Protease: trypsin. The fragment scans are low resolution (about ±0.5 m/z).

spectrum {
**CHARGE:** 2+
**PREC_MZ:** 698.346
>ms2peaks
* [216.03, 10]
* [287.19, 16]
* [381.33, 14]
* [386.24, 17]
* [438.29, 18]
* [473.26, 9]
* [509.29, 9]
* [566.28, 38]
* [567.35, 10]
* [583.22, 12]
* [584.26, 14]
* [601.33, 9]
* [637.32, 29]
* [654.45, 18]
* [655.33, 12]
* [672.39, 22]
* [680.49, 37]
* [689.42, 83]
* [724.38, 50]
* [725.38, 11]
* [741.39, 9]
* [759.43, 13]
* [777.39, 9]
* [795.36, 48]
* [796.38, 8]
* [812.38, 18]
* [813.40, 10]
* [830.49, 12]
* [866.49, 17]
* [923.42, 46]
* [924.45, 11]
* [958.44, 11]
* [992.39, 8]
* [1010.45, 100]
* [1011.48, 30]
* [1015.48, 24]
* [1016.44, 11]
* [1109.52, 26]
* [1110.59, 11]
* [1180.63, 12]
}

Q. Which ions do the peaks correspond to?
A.
y12	1010.45
precursor-H2O^2+	689.42
y8	724.38
y9	795.36
y11	923.42
y6	566.28
y12 M+1	1011.48
y7	637.32
y13	1109.52
b13	1015.48
b8	672.39
y4	438.29
b10-H2O	812.38
b4	386.24
y10	866.49
b3	287.19
y3	381.33
b7-NH3	584.26
b9	759.43
b10	830.49
y14	1180.63
b7-H2O	583.22
y13 M+1	1110.59
y8 M+1	725.38
y11 M+1	924.45
b13 M+1	1016.44
b12	958.44
y6 M+1	567.35
b2	216.03
b7	601.33
y5	509.29
y9-H2O	777.39
b9-H2O	741.39
b5	473.26
y9 M+1	796.38

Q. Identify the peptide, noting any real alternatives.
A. NTAVSGAASAGAGSFK
Confidence in the match: very high, 99%